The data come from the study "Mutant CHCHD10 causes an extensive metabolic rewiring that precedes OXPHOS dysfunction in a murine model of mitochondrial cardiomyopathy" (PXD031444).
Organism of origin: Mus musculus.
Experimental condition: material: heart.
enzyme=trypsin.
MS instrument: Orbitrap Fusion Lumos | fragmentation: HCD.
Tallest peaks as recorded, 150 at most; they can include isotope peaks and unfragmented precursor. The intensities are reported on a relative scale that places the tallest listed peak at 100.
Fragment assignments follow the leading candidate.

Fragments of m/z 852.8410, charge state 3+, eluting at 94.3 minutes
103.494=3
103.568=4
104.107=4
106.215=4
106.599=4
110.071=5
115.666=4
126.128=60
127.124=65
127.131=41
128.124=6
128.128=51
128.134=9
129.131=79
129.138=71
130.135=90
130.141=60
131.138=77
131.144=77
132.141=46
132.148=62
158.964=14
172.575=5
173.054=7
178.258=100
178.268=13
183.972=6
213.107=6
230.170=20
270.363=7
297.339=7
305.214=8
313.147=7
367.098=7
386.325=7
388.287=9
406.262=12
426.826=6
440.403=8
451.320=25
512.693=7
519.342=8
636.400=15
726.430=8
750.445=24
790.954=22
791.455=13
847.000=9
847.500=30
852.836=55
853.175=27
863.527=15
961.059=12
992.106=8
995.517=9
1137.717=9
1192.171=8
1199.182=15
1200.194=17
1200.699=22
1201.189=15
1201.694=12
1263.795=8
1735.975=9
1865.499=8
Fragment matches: 451.32 is y1 +K(+304.21) | 636.40 is y3 +GQ | 750.45 is y4 +N | 863.53 is y5 +L | 406.26 is b1 +(+304.21)-T | 519.34 is b2 +I | 726.43 is b7++ | 790.95 is b8++ +E | 847.50 is b9++ +L | 961.06 is b11++ +LN | 852.84 is parent+++ | 305.21 is tag ion | 126.13 is reporter | 127.12 is reporter | 127.13 is reporter | 128.12 is reporter | 128.13 is reporter | 128.13 is reporter | 129.13 is reporter | 129.14 is reporter | 130.14 is reporter | 130.14 is reporter | 131.14 is reporter | 131.14 is reporter | 132.14 is reporter | 132.15 is reporter | 791.46 is b8++ isotope | 853.18 is parent+++ isotope
Ranked matches:
1. (+304.21)-TIEELEK(+304.21)ELLNGQK(+304.21) - 99%
Calculated mass: 2555.4992 Da; Mass error: +0.8 ppm; Share of listed intensity explained: 72%; Bond coverage: 8 of 13; Species: Mus musculus; Precursor neutral mass: 2555.501 Da; Order not shown by the fragments: E3-K7, G12-Q13